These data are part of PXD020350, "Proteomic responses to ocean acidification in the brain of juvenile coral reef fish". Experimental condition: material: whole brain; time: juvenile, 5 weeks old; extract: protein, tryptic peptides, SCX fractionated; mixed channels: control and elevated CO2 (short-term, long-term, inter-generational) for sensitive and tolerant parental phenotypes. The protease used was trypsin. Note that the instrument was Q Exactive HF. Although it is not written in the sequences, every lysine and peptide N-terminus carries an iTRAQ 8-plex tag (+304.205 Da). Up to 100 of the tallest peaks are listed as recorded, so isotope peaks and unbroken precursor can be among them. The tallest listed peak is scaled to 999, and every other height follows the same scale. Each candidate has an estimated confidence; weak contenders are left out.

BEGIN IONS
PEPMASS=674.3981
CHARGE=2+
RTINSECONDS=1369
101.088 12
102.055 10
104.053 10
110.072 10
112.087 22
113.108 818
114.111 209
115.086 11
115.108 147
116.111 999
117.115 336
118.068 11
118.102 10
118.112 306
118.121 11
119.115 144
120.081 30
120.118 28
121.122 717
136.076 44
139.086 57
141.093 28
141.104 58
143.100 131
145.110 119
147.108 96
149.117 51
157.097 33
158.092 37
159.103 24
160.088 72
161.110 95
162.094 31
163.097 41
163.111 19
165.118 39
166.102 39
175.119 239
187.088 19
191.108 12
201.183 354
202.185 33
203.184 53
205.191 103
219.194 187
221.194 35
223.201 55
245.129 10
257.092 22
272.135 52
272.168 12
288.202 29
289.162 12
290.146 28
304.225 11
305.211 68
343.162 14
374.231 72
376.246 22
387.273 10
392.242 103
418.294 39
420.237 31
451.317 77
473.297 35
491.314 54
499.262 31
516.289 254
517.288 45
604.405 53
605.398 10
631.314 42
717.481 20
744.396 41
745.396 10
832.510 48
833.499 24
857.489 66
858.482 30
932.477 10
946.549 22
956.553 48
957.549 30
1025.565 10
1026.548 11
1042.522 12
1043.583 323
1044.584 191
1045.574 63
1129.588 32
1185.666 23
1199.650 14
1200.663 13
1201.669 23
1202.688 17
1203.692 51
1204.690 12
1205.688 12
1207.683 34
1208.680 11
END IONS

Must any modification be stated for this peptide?
No.

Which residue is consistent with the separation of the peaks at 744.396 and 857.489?
The separation is 113.093, consistent with leucine or isoleucine (L/I) at residue mass 113.084.

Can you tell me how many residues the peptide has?
It contains 9 residues.

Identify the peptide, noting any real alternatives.
SVLIDNINR (confident)

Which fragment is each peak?
175.119 y_1
289.162 y_2
516.289 y_4
631.314 y_5
744.396 y_6
857.489 y_7
956.553 y_8
392.242 b_1
491.314 b_2
604.405 b_3
717.481 b_4
832.510 b_5
946.549 b_6
158.092 y_1-NH3
272.135 y_2-NH3
499.262 y_4-NH3
420.237 y_7-H2O++
473.297 b_2-H2O
343.162 internal-IDN
112.087 Imm-R-NH3
305.211 cleaved tag
113.108 tag reporter
114.111 tag reporter
115.108 tag reporter
116.111 tag reporter
117.115 tag reporter
118.102 tag reporter
118.112 tag reporter
118.121 tag reporter
119.115 tag reporter
120.118 tag reporter
121.122 tag reporter
517.288 y_4 13C
745.396 y_6 13C
957.549 y_8 13C

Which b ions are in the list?
b1, b2, b3, b4, b5 and b6.